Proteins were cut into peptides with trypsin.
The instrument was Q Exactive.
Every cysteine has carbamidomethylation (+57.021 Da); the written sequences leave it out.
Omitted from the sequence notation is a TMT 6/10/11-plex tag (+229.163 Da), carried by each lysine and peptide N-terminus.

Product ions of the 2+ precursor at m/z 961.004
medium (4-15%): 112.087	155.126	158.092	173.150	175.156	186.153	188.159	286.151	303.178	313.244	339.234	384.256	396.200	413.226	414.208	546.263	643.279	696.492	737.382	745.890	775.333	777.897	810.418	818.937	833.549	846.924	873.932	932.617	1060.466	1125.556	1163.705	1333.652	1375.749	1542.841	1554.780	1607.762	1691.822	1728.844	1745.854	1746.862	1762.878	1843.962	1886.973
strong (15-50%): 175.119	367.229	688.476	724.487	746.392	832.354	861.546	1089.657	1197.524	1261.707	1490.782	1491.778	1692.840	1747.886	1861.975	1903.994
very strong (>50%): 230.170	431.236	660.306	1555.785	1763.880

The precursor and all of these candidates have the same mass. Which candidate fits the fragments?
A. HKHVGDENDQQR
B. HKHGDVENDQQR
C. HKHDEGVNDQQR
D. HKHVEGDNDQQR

The answer is HKHVEGDNDQQR, option D.

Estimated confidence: 99%
Marked peaks:
112.087	R-NH3 immonium
158.092	y1-NH3
175.119	y1
230.170	cleaved tag
286.151	y2-NH3
303.178	y2
339.234	a1
367.229	b1
413.226	y3-H2O
414.208	y3-NH3
431.236	y3
546.263	y4
643.279	y5-NH3
660.306	y5
696.492	a2
724.487	b2
737.382	b9-NH3^2
745.890	b9^2
775.333	y6
777.897	y11^2
832.354	y7
833.549	a3
861.546	b3
1060.466	y9
1089.657	b5
1197.524	y10
1261.707	b7
1375.749	b8
1490.782	b9
1554.780	y11